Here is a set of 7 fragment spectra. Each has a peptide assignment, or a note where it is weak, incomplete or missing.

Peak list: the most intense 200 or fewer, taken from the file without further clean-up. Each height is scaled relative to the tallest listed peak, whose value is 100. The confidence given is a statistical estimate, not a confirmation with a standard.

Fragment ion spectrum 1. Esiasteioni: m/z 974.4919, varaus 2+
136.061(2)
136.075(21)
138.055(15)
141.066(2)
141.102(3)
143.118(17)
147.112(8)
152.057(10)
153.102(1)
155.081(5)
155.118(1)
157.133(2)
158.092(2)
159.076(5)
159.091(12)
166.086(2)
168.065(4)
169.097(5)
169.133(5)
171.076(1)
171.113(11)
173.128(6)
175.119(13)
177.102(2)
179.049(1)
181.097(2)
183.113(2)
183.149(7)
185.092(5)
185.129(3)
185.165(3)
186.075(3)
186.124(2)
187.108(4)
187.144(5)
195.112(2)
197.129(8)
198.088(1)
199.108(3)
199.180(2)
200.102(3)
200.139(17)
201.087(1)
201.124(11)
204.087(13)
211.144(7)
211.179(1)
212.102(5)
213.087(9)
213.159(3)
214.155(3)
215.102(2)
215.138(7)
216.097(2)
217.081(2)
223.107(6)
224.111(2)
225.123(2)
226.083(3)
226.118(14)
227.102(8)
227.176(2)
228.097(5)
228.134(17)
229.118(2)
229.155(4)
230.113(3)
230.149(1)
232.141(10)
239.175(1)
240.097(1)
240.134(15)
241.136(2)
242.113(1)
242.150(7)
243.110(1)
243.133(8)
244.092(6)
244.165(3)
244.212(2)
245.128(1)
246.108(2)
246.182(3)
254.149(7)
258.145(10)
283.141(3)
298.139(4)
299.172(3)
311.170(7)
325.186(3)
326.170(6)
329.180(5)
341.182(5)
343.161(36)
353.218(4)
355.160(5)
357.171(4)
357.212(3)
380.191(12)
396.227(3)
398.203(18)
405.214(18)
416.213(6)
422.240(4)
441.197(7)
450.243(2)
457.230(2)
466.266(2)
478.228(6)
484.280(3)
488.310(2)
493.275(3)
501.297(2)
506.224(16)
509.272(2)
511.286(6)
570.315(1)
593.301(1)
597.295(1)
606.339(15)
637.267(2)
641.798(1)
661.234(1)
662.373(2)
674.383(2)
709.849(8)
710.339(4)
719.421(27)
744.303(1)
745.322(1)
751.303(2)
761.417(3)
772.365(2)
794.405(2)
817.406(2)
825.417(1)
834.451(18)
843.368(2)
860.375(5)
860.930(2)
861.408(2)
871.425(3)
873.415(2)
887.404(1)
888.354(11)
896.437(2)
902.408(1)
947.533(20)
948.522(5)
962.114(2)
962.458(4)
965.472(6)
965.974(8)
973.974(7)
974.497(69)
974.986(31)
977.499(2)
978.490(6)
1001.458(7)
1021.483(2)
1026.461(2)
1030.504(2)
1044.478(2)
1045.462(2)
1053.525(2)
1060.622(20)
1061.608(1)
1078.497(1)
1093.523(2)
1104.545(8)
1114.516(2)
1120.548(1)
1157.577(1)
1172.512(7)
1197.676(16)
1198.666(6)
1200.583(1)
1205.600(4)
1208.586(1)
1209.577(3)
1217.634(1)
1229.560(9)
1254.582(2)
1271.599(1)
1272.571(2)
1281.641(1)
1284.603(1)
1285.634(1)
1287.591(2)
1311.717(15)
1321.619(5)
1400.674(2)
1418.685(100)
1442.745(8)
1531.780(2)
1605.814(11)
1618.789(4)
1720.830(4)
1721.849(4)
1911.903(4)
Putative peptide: [+57.0215]-VADYMNHLIDIGVAGFR
Reliability: favoured
Ion assignments:
175.12: y1
450.24: y4
606.34: y6
719.42: y7
834.45: y8
947.53: y9
1060.62: y10
1197.68: y11
1311.72: y12
1442.75: y13
1605.81: y14
1720.83: y15
860.93: y15++
896.44: y16++
228.13: b2
343.16: b3
506.22: b4
637.27: b5
751.30: b6
888.35: b7
1001.46: b8
1229.56: b10
158.09: y1-NH3
794.41: y14-H2O++
200.14: a2
478.23: a4
860.38: a7
965.47: prec-H2O++
965.97: prec-NH3++
974.50: prec++
136.08: imm Y

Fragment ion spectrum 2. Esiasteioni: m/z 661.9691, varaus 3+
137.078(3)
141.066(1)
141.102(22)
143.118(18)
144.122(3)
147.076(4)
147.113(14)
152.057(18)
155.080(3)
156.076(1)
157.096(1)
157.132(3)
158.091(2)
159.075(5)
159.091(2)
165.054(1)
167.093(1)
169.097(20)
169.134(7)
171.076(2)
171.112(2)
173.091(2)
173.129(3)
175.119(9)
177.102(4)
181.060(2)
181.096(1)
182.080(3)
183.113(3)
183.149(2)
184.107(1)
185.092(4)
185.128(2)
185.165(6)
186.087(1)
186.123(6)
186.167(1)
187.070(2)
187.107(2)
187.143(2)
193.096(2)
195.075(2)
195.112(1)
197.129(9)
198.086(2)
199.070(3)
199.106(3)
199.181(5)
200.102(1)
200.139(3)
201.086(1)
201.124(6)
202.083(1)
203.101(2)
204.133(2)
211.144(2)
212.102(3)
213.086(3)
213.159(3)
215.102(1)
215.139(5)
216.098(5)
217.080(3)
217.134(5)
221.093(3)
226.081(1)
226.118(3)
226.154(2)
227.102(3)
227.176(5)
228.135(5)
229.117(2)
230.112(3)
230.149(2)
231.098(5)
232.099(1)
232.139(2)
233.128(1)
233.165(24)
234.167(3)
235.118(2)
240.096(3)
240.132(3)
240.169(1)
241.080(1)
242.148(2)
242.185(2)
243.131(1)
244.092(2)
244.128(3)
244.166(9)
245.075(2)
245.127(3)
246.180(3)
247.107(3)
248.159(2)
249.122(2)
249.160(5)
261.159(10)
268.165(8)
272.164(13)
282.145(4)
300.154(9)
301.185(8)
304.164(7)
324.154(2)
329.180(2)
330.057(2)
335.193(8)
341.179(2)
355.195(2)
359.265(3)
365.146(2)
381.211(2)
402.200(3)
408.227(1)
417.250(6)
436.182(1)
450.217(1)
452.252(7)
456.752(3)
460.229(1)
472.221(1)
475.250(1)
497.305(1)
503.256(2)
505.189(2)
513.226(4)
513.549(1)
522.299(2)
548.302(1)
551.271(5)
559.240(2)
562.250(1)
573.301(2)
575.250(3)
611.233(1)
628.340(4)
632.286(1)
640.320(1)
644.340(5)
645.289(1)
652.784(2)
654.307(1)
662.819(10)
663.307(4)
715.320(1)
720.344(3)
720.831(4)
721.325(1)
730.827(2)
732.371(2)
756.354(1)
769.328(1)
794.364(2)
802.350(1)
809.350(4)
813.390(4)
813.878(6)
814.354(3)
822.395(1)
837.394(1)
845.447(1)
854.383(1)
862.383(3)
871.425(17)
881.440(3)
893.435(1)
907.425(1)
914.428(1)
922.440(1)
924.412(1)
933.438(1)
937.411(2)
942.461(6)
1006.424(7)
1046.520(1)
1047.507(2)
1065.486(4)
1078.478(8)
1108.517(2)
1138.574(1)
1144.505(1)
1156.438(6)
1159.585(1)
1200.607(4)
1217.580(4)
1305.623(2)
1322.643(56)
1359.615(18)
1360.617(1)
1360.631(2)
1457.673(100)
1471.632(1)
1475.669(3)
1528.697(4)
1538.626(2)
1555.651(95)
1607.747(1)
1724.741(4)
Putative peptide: LFPAPPEKS[+79.9663]QEETDSTK
Reliability: probable
Ion assignments:
147.11: y1
248.16: y2
335.19: y3
450.22: y4
551.27: y5
809.35: y7
937.41: y8
1555.65: y13
862.38: y15++
575.25: y15+++
261.16: b2
1047.51: b9
230.15: y2-H2O
1006.42: y9-H3PO4
632.29: y11-H3PO4++
1457.67: y13-H3PO4
1538.63: y13-NH3
769.33: y13-H2O++
1528.70: y14-H3PO4
813.39: y15-H3PO4++
233.17: a2
324.15: PPE internal
355.20: PEK internal
452.25: PPEK internal
234.17: a2 iso1

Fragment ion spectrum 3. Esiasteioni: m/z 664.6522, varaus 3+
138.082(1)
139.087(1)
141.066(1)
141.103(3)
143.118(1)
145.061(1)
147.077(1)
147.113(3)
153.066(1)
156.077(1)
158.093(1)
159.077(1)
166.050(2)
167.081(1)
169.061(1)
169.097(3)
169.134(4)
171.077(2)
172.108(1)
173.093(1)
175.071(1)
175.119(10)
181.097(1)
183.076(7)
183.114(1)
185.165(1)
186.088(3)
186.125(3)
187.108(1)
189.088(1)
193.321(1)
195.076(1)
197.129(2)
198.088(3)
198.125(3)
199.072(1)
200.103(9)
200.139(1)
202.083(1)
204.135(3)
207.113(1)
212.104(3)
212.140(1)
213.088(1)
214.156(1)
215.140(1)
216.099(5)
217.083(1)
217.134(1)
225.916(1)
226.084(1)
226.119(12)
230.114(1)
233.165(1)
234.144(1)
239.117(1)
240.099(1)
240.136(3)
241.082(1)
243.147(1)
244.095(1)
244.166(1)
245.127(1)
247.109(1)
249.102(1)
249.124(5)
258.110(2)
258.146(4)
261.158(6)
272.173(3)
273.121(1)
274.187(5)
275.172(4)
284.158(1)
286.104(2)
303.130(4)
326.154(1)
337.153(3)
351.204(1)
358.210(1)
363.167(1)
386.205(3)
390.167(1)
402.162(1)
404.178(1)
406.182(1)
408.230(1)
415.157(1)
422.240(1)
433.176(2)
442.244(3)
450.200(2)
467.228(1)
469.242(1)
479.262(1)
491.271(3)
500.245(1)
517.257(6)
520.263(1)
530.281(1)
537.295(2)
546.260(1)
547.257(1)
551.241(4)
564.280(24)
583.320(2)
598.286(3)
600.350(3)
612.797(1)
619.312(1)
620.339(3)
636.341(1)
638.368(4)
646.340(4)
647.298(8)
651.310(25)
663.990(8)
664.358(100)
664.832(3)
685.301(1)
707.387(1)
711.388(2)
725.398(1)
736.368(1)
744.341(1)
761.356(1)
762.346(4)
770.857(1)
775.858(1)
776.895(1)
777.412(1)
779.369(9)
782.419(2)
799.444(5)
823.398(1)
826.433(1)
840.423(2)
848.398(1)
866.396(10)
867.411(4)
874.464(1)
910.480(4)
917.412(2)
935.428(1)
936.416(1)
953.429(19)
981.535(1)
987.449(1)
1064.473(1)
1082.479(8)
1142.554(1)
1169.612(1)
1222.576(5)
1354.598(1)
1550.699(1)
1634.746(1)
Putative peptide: AQGK[+57.0215]PVSGQESSQSPYER
Reliability: favoured
Alternative assignments: [+57.0215]-AQGKPVSGQESSQSPYER - outside chance
Positional isomers that this scan does not fully resolve.
Ion assignments, taking the likeliest candidate:
175.12: y1
467.23: y3
564.28: y4
651.31: y5
326.15: y5++
779.37: y6
866.40: y7
953.43: y8
1082.48: y9
1354.60: y12
1550.70: y14
775.86: y14++
200.10: b2
442.24: b4
638.37: b6
725.40: b7
782.42: b8
910.48: b9
520.26: b10++
158.09: y1-NH3
450.20: y3-NH3
546.26: y4-H2O
547.26: y4-NH3
761.36: y6-H2O
762.35: y6-NH3
848.40: y7-H2O
935.43: y8-H2O
936.42: y8-NH3
1064.47: y9-H2O
183.08: b2-NH3
239.12: b3-H2O
240.10: b3-NH3
707.39: b7-H2O
598.29: b12-H2O++
172.11: a2
145.06: SG internal
147.08: SS-CO internal
169.10: VS-H2O internal
169.13: PV-CO internal
175.07: SS internal
186.09: QG internal
187.11: VS internal
189.09: ES-CO internal
197.13: PV internal
198.09: SQ-H2O internal
199.07: ES-H2O internal
216.10: SQ internal
217.08: ES internal
230.11: QE-CO internal
243.15: GK[+57.0215] internal
258.11: QE internal
273.12: SGQ internal
303.13: SSQ internal
390.17: PYE internal
402.16: SGQE internal
469.24: PVSGQ internal

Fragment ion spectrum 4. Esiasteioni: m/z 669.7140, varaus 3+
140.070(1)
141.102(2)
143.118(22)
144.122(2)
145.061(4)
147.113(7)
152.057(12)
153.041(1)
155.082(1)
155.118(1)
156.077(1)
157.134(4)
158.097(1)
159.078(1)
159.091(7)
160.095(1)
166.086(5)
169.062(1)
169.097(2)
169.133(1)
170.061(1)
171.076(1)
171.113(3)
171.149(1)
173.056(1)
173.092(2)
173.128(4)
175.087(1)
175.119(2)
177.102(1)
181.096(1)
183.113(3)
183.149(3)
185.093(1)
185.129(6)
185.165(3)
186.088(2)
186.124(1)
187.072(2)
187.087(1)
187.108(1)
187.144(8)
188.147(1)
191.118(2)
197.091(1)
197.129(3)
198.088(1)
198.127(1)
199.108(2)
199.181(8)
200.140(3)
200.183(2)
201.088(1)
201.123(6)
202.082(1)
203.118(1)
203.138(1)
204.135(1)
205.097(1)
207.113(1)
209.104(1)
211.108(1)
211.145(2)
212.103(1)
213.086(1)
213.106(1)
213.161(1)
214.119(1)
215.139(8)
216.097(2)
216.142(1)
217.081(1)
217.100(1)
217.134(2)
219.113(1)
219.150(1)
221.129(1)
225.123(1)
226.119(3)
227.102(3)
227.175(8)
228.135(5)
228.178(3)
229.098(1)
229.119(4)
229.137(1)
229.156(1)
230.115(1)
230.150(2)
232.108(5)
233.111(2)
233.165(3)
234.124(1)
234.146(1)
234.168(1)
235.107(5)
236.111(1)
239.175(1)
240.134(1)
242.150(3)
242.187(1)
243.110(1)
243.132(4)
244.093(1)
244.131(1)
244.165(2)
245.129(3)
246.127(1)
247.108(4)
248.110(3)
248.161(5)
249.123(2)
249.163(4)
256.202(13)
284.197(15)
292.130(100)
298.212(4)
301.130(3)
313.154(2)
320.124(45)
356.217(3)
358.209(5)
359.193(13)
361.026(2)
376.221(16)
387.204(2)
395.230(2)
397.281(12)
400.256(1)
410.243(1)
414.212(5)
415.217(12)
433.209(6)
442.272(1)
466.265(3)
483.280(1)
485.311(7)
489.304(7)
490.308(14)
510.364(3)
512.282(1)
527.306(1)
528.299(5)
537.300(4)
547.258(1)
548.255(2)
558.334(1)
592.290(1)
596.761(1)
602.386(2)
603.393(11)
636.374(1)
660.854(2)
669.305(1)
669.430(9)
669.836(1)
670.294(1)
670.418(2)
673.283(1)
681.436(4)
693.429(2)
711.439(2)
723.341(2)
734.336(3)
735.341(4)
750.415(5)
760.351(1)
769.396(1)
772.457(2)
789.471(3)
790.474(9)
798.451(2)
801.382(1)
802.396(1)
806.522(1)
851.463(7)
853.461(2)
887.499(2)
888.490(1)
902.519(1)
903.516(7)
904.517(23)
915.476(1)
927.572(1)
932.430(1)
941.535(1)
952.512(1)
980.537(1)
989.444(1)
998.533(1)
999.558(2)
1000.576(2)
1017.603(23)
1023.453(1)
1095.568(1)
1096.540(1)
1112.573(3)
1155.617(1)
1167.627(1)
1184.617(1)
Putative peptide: [+57.0215]-ILIIGGSIANFTNVAATFK
Reliability: favoured
Ion assignments:
147.11: y1
395.23: y3
466.27: y4
537.30: y5
636.37: y6
750.42: y7
851.46: y8
998.53: y9
1112.57: y10
171.11: b1
284.20: b2
397.28: b3
510.36: b4
711.44: b7
225.12: y4-NH3++
853.46: y17-H2O++
693.43: b7-H2O
806.52: b8-H2O
143.12: a1
256.20: a2
144.12: a1 iso1

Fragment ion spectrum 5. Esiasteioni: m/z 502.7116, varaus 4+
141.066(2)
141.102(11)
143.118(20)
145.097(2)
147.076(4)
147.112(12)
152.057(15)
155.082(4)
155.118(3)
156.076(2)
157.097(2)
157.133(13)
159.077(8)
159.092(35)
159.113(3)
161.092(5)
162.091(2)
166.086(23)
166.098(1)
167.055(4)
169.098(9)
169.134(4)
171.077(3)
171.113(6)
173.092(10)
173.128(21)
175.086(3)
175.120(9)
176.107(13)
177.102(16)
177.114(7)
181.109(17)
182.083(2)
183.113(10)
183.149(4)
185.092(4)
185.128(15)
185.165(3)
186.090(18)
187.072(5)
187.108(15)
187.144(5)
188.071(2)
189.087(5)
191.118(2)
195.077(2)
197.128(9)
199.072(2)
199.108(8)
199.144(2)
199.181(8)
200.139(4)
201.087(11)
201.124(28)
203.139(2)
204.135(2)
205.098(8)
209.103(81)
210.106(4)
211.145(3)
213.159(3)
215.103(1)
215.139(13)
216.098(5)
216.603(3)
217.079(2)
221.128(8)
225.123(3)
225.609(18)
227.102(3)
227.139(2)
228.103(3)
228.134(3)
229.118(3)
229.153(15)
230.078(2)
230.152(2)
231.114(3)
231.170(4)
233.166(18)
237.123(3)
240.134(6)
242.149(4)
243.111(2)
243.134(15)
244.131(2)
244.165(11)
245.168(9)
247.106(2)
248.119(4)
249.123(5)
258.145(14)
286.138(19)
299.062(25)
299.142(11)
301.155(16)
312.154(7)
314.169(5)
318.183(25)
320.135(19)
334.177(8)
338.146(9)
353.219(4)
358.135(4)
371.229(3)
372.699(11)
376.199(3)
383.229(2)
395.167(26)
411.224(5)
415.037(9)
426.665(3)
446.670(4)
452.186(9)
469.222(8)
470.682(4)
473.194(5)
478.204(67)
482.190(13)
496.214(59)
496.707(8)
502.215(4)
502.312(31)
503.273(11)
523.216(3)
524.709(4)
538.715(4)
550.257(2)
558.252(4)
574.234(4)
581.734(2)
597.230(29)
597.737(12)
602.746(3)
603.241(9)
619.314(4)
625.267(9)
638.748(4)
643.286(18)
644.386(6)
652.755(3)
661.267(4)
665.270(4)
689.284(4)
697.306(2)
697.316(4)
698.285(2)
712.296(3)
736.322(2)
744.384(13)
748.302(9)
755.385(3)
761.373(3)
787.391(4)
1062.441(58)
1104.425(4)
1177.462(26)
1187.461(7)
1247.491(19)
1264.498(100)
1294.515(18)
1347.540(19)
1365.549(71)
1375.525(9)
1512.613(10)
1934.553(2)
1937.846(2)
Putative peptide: unidentified

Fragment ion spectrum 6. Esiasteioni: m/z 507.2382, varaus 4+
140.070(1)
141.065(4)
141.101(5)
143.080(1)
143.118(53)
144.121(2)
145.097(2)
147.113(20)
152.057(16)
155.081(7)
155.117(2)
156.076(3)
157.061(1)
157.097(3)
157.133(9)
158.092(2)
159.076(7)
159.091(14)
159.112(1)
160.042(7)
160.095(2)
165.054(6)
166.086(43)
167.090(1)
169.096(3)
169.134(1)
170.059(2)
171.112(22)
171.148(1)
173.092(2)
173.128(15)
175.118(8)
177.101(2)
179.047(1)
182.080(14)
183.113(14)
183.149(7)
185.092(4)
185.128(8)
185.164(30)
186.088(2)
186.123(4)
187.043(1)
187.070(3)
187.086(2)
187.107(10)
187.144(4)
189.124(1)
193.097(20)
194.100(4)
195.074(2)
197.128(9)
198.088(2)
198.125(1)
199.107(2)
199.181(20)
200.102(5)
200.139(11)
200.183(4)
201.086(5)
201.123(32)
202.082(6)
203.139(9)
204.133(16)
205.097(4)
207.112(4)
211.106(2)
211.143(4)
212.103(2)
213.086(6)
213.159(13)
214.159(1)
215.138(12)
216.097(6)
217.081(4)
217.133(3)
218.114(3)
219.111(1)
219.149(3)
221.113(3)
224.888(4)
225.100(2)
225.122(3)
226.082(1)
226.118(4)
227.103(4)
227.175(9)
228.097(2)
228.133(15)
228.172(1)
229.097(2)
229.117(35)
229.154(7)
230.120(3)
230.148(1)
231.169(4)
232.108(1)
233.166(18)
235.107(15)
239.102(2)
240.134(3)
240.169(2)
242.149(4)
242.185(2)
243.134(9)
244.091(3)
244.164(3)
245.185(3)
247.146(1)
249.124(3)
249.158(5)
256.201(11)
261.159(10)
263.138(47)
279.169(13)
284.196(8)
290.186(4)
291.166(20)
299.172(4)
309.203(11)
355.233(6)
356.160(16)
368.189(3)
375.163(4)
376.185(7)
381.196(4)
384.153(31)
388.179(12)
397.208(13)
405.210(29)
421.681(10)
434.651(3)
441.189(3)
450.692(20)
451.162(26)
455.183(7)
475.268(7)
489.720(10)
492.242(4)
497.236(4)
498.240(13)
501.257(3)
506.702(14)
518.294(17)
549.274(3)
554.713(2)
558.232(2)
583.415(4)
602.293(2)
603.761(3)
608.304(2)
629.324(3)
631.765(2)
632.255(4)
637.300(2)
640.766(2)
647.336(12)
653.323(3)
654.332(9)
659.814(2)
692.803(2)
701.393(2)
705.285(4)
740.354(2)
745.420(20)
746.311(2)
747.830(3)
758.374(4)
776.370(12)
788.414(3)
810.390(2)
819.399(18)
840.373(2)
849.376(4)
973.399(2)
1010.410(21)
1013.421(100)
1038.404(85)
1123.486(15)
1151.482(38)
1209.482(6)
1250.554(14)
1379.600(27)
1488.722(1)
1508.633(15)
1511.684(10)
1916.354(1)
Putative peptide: VAGTGEGGLEELVEELNSGK, carrying a calcium ion in place of two protons (+37.947 Da) at an undetermined site
Reliability: probable
Ion assignments:
147.11: y1
204.13: y2
291.17: y3
405.21: y4
518.29: y5
647.34: y6
776.37: y7
1511.68: y14
849.38: y16++
171.11: b2
228.13: b3
1038.40: b11
1151.48: b12
1250.55: b13
1379.60: b14
1508.63: b15
186.12: y2-H2O
187.11: y2-NH3
388.18: y4-NH3
501.26: y5-NH3
629.32: y6-H2O
758.37: y7-H2O
747.83: y14-NH3++
840.37: y16-H2O++
368.19: b5-H2O
497.24: b6-H2O
143.12: a2
200.14: a3
1010.41: a11
1123.49: a12
198.09: GTG-H2O internal
216.10: GTG internal
226.08: GEG-H2O internal
244.09: GEG internal
144.12: a2 iso1

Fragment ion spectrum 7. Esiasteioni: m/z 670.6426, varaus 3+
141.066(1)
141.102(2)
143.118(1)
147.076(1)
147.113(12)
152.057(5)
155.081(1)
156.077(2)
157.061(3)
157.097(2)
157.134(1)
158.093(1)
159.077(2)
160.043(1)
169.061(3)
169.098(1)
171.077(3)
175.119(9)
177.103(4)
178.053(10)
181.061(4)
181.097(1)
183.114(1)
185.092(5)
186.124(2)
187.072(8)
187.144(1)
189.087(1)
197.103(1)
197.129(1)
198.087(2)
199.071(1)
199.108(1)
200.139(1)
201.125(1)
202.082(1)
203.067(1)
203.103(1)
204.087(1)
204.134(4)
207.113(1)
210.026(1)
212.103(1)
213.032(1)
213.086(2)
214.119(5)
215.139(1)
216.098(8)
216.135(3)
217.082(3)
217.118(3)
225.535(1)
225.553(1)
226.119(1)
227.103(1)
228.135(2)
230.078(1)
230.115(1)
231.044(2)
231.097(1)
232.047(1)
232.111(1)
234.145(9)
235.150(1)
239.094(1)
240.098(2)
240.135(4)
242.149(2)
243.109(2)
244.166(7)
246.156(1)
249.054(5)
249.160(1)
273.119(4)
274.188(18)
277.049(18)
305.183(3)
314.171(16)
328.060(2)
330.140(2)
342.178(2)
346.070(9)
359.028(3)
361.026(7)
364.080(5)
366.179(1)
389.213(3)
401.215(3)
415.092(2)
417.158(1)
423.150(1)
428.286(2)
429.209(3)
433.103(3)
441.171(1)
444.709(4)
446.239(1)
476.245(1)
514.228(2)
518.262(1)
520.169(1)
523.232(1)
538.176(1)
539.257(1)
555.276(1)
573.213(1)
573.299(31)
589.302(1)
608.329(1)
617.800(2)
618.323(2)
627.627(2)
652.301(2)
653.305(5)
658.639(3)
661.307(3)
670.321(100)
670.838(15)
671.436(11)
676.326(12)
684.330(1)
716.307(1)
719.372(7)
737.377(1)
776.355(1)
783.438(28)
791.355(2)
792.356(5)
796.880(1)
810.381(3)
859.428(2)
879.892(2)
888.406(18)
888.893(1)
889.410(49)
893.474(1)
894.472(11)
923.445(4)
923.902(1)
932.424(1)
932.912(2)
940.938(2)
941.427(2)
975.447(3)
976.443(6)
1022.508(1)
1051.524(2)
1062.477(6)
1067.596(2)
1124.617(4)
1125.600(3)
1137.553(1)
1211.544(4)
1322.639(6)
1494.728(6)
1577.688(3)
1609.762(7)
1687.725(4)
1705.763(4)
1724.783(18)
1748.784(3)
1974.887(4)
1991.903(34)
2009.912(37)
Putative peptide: EGVDDQESLRPSNQQASK + a sodium ion in place of a proton (+21.982 Da) (site open)
Reliability: probable
Ion assignments:
147.11: y1
234.15: y2
305.18: y3
859.43: y8
608.33: y11++
1494.73: y13
1609.76: y14
1724.78: y15
940.94: y17++
627.63: y17+++
187.07: b2
1577.69: b14
888.89: b16++
216.14: y2-H2O
217.12: y2-NH3
169.06: b2-H2O
716.31: b13-H2O++
1687.73: b15-H2O
879.89: b16-H2O++
923.90: b17-NH3++
159.08: a2
2009.91: prec
235.15: y2 iso1

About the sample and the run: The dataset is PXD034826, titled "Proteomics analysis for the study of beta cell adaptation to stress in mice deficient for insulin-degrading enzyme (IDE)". Organism of origin: Mus musculus. Enzyme used for proteolysis: trypsin. Measurements were performed with timsTOF as the instrument. Fragment m/z values are singly charged equivalents where a charge could be assigned, and as recorded otherwise.